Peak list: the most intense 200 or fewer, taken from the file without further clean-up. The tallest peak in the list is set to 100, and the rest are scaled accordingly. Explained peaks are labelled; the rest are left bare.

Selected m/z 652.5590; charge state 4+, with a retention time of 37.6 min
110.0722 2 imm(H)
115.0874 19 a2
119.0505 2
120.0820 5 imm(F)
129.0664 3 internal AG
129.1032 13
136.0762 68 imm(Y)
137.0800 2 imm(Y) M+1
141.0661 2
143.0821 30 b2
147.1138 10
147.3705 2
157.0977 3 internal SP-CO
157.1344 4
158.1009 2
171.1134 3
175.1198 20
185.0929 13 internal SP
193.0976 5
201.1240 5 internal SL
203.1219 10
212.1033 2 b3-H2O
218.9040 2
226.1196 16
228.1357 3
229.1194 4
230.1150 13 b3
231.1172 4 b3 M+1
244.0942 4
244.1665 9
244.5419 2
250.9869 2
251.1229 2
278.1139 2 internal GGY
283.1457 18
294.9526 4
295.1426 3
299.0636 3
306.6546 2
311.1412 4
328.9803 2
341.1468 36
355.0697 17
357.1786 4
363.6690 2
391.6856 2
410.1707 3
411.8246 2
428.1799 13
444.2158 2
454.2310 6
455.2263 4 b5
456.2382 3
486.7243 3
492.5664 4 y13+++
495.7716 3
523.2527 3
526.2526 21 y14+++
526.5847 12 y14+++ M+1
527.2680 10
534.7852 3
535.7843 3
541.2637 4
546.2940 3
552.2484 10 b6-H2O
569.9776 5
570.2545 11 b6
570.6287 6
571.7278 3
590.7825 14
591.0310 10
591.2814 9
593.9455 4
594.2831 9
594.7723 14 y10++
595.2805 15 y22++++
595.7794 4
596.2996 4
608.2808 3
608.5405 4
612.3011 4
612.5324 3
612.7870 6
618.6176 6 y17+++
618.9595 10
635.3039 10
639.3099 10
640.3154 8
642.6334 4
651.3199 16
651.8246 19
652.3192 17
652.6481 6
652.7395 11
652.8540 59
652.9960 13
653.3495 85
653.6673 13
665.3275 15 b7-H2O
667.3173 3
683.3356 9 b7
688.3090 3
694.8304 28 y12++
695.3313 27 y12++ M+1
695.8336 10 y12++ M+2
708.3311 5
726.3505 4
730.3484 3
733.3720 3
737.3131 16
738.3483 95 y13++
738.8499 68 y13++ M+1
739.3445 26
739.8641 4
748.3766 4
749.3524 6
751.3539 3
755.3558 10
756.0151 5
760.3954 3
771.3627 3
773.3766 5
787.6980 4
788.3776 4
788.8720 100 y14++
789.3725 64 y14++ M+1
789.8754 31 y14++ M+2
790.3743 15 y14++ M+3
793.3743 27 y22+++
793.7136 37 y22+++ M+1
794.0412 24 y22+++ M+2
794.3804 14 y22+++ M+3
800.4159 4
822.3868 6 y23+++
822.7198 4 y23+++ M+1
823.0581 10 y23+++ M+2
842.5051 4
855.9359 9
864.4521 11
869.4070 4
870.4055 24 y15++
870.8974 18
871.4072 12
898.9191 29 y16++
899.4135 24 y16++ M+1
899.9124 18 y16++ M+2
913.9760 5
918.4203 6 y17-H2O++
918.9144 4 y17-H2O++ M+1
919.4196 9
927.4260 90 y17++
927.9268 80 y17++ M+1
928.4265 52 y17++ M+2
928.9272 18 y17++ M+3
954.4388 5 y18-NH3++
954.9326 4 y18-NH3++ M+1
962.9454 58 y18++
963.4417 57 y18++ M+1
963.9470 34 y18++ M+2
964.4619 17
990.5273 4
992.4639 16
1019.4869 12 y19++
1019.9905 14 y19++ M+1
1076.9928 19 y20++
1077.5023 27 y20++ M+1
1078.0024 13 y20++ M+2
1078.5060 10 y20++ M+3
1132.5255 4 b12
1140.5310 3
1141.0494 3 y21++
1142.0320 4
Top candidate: AASPQDLAGGYTSSLAC[Carbamidomethyl]HRALQDAF
Estimated confidence: 0.90
Competing matches: n/a
PTMs: carbamidomethylation on C17; Chemical formula: C111H171N33O38S; Calculated mass: 2606.2183 Da; Error: -4.4 ppm; Protein: CDK-activating kinase assembly factor MAT1 (MNAT1, P51948); Observed mass: 2606.207 Da; Residues whose order the peaks leave open: S14-L15, A16-F25

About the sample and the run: Sample origin: Homo sapiens. Fragmentation: HCD.